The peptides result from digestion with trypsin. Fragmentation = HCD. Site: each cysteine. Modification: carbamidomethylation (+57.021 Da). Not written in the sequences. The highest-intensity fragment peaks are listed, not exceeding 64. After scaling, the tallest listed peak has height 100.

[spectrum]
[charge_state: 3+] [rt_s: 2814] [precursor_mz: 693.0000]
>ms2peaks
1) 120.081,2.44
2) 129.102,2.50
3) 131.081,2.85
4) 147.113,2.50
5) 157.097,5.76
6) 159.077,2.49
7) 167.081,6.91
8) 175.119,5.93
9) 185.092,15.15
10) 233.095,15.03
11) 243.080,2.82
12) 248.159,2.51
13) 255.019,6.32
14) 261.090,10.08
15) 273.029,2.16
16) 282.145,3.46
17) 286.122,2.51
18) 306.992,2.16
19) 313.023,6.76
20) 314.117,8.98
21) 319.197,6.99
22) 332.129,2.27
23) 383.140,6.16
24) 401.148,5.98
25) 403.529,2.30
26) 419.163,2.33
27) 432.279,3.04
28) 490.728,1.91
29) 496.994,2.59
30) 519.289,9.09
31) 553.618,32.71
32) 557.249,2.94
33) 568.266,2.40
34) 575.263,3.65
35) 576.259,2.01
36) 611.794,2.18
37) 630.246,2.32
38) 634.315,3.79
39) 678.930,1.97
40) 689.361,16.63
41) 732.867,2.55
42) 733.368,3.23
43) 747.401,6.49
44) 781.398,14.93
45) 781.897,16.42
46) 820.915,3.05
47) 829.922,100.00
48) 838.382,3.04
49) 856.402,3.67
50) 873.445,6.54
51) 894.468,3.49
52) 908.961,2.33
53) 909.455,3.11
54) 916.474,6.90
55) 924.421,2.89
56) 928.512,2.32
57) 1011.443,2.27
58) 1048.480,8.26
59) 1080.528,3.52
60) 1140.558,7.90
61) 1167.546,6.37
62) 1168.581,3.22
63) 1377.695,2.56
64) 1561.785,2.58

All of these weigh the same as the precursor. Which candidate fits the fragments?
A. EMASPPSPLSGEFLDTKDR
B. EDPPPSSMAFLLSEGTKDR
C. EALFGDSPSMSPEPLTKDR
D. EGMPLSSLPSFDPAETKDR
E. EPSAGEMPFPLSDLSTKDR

The peptide is EMASPPSPLSGEFLDTKDR (A). Matching the b and y ions to the spectrum gives 18 for A, 2 for B, 2 for C, 2 for D and 2 for E.

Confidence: 0.99
Marked peaks:
imm(F) 120.081
AS-CO internal 131.081
SP-CO internal 157.097
AS internal 159.077
SP-H2O internal 167.081
y1 175.119
SP internal 185.092
a2 233.095
b2-H2O 243.080
b2 261.090
SPP internal 282.145
b3-H2O 314.117
b3 332.129
b4-H2O 401.148
b4 419.163
y4 519.289
y5 634.315
y12^2 689.361
y13^2 732.867
y13^2+i 733.368
y6 747.401
y14^2 781.398
y14^2+i 781.897
y15-H2O^2 820.915
y15^2 829.922
y16^2 873.445
y7 894.468
y17^2 908.961
y17^2+i 909.455
y9 1080.528
y10 1167.546
y12 1377.695
y14 1561.785